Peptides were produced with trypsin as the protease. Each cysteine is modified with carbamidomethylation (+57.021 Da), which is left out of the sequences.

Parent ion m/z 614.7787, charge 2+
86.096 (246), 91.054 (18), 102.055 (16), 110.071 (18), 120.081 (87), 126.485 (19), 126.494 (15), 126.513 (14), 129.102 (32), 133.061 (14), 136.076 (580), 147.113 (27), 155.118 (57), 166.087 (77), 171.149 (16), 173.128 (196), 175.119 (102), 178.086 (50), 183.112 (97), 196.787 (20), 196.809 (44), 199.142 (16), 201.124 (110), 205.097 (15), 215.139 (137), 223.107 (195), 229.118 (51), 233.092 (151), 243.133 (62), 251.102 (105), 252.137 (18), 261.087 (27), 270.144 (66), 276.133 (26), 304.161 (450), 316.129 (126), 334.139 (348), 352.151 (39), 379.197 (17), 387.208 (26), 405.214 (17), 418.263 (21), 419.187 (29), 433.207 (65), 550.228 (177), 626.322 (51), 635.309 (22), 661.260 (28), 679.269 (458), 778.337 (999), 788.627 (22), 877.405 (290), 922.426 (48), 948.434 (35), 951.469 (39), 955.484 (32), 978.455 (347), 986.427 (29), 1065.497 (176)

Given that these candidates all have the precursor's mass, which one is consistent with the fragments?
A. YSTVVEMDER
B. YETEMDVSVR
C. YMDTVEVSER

YSTVVEMDER, choice A. The matched b and y ions number 10 for A, 2 for B and 3 for C.

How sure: 99%
Assignments: E immonium (102.055) | Y immonium (136.076) | internal VV-CO (171.149) | internal TV-CO (173.128) | y1 (175.119) | internal TV-H2O (183.112) | internal VV (199.142) | internal TV (201.124) | a2 (223.107) | internal VE (229.118) | b2-H2O (233.092) | b2 (251.102) | internal EM (261.087) | y2 (304.161) | b3-H2O (334.139) | b3 (352.151) | y3 (419.187) | b4-H2O (433.207) | y4 (550.228) | y5-H2O (661.260) | y5 (679.269) | y6 (778.337) | y7 (877.405) | y8 (978.455)